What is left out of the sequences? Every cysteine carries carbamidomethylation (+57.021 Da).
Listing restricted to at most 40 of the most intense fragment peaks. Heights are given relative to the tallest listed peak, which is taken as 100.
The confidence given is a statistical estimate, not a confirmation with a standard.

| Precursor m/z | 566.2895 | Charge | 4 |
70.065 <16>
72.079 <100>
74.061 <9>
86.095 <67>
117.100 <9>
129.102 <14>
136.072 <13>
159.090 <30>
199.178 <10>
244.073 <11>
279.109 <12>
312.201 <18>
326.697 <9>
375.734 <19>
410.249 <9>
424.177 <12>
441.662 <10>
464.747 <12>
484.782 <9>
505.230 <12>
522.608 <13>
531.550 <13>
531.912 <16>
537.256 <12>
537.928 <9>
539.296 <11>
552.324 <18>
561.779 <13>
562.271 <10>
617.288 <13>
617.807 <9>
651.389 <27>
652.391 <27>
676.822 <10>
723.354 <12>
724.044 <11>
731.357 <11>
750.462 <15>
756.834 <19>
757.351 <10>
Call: ALRPGGVVCTQAESIWLHMH
Assignment confidence: 90%
Close rivals: -
Modifications: only the fixed ones
Elemental formula: C99H156N30O27S2
Mass error: +4.0 ppm
Cleavages seen: 7 of 19
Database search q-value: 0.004
Precursor neutral mass: 2261.129 Da
Specificity: one end was not made by the enzyme
Residues the ladder does not order: A1-G6, T10-Q11, A12-W16, H18-H20
Fragment assignments: 424.177 is y3+, 537.256 is y4+, 562.271 is y9++, 676.822 is y11++, 756.834 is y12++, 537.928 is y13+++, 552.324 is b6+, 651.389 is b7+, 750.462 is b8+, 375.734 is b8++, 617.288 is y10-H2O++, 561.779 is prec-H2O++++, 70.065 is P immonium, 72.079 is V immonium, 74.061 is T immonium, 86.095 is L/I immonium, 159.090 is W immonium

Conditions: The specimen is from Morus alba. Recorded for this sample: material: suspension culture cells; extract: total protein, phenol extraction, tryptic digest. Digestion was done with trypsin. How were the spectra acquired? On 6550 iFunnel Q-TOF LC/MS, using CID.